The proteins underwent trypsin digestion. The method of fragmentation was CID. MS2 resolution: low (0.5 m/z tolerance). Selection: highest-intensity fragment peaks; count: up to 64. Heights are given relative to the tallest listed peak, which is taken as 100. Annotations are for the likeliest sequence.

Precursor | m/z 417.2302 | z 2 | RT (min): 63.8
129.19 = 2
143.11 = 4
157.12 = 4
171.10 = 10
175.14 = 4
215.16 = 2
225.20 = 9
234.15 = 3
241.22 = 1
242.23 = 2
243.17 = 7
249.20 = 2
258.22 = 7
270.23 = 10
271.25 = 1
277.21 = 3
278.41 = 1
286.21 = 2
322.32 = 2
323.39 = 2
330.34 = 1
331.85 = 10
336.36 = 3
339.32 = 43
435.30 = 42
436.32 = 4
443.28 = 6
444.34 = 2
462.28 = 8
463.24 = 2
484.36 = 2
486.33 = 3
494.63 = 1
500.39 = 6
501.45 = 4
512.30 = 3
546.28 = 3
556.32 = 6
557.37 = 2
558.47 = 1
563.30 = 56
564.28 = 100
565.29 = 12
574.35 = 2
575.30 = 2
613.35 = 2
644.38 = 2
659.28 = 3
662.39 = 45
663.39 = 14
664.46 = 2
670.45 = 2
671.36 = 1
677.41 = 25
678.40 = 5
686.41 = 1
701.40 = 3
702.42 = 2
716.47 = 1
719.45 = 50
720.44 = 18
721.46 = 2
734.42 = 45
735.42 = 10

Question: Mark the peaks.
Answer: y1 175.14, y2 322.32, y3 435.30, y4 564.28, y5 677.41, y5^2+ 339.32, y6 734.42, b3 270.23, b5 512.30, y4-18 546.28, y3 iso1 436.32, y4 iso1 565.29, y5 iso1 678.40, y6 iso1 735.42

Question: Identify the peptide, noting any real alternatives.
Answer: VGIELM(+15.99)R, 99%

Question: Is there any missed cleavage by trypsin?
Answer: It has none.

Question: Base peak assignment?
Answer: m/z: 564.28 | Ion: y4 | Description: the last 4 residues (ELMR), charge 1+

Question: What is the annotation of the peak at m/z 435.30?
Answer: m/z 435.30 is labelled y3, which refers to the last 3 residues (LMR), charge 1+.

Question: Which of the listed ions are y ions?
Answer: y1, y2, y3, y4, y5 and y6.